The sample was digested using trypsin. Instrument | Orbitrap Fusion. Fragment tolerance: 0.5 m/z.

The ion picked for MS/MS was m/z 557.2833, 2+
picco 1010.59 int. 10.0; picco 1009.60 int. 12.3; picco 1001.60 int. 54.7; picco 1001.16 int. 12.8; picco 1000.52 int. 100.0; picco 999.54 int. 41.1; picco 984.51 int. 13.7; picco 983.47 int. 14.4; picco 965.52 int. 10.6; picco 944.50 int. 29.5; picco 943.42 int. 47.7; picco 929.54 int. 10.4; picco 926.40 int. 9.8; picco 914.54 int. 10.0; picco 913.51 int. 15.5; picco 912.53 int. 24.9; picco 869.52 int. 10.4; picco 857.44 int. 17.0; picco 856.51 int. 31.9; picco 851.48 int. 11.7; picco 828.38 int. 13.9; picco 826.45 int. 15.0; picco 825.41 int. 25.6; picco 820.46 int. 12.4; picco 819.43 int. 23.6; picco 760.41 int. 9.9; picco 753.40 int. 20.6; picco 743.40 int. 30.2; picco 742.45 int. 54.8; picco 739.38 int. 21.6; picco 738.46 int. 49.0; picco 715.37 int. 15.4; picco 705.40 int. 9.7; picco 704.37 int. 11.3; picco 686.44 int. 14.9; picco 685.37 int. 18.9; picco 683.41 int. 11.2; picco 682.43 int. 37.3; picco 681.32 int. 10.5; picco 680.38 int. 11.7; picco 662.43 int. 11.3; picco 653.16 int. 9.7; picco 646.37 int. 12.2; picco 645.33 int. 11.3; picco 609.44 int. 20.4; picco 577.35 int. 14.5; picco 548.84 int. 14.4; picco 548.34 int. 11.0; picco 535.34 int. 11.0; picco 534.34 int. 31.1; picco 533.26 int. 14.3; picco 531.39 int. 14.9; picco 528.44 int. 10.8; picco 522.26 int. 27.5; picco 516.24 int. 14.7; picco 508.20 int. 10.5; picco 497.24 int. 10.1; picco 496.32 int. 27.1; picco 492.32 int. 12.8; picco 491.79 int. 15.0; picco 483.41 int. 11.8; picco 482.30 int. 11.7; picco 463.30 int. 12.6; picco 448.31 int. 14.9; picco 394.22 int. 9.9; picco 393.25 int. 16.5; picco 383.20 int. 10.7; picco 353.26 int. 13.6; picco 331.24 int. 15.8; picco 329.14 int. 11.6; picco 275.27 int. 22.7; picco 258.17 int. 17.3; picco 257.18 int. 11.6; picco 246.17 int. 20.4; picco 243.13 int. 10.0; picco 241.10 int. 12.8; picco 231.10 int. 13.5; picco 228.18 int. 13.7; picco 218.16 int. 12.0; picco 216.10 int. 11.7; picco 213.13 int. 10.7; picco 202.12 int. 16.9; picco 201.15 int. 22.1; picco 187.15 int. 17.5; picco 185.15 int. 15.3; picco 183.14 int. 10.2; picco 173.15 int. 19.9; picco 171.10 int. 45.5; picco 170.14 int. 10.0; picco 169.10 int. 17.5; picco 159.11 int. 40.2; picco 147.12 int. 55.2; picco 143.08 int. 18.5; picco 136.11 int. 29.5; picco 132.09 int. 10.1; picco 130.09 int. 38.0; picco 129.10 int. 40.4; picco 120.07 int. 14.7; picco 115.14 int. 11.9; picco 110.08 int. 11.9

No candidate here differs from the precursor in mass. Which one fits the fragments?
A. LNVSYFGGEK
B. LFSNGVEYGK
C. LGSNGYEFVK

Candidate C: LGSNGYEFVK. Compare the matched b and y ions: 5 for A, 4 for B and 11 for C.

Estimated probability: 99%
Ion assignments: 147.12 (y(1)), 246.17 (y(2)), 393.25 (y(3)), 522.26 (y(4)), 685.37 (y(5)), 742.45 (y(6)), 856.51 (y(7)), 943.42 (y(8)), 1000.52 (y(9)), 171.10 (b(2)), 258.17 (b(3)), 129.10 (y(1)-H2O), 228.18 (y(2)-H2O), 926.40 (y(8)-NH3), 983.47 (y(9)-NH3), 143.08 (a(2)), 548.34 (p-H2O 2+), 120.07 (Imm-F), 136.11 (Imm-Y), 743.40 (y(6) M+1), 857.44 (y(7) M+1), 944.50 (y(8) M+1)